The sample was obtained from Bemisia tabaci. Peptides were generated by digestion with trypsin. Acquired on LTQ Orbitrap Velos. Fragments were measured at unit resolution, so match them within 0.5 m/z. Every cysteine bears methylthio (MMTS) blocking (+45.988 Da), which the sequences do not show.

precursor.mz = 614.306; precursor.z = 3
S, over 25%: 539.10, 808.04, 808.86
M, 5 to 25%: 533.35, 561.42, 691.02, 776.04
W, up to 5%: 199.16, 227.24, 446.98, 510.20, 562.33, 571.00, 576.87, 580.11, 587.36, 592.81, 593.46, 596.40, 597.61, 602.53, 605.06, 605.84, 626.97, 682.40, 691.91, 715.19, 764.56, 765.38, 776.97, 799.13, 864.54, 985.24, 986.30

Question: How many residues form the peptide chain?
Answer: A total of 16 residues.

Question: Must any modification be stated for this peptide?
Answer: Yes. Present: oxidation on M4.

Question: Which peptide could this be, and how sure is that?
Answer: LISM[+15.9949]QMGGDLGEVYRR
Posterior probability: 98%
Alternatives: -

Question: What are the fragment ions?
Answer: 199.16 -> a2 | 227.24 -> b2 | 446.98 -> y7^2 | 539.10 -> y14^3 | 576.87 -> y15^3 | 626.97 -> y11^2 | 691.02 -> y12^2 | 764.56 -> y13^2 | 808.04 -> y14^2

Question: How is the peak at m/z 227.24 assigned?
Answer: m/z 227.24 corresponds to b2, i.e. the first 2 residues (LI), charge 1+.

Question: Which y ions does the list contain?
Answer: y7, y11, y12, y13, y14 and y15.